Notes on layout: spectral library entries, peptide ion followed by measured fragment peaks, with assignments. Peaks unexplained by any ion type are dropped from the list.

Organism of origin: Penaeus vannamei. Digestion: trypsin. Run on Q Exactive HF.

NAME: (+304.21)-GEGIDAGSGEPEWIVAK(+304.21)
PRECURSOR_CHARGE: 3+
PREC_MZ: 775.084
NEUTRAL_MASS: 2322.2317
159.091 → 100 (imm W)
621.421 → 97 (y3+)
522.352 → 85 (y2+)
1177.559 → 80 (b10+)
227.102 → 74 (int EP)
451.314 → 64 (y1+)
413.181 → 47 (int PEW)
734.505 → 39 (y4+)
1403.652 → 30 (b12+)
199.107 → 26 (int EP-CO)
847.441 → 22 (b6+)
661.380 → 20 (b4+)
305.209 → 16 (cleaved tag)
1048.512 → 15 (b9+)
904.464 → 15 (b7+)
491.276 → 15 (b2+)
920.586 → 14 (y5+)
187.071 → 14 (int EG)
991.499 → 12 (b8+)
1146.679 → 12 (y7+)
548.290 → 11 (b3+)
1149.557 → 10 (a10+)
362.230 → 10 (b1+)
526.263 → 10 (int PEWI)
102.055 → 9 (imm E)
Conf.: near certain, 99%

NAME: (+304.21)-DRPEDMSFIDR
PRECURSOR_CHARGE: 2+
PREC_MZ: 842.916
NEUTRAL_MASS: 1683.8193
175.119 → 100 (y1+)
768.370 → 36 (y6+)
834.406 → 31 (precursor-NH3++)
917.460 → 29 (b5+)
420.235 → 24 (b1+)
633.301 → 21 (y10++)
1510.716 → 17 (b10+)
1109.489 → 15 (y9+)
833.911 → 13 (precursor-H2O++)
576.338 → 9 (b2+)
755.857 → 8 (b10++)
641.806 → 7 (b8++)
568.267 → 7 (b7++)
112.087 → 7 (imm R-NH3)
273.118 → 7 (y2-NH3+)
802.431 → 6 (b4+)
158.094 → 5 (y1-NH3+)
1091.479 → 5 (y9-H2O+)
883.393 → 5 (y7+)
290.145 → 5 (y2+)
Conf.: near certain, 99%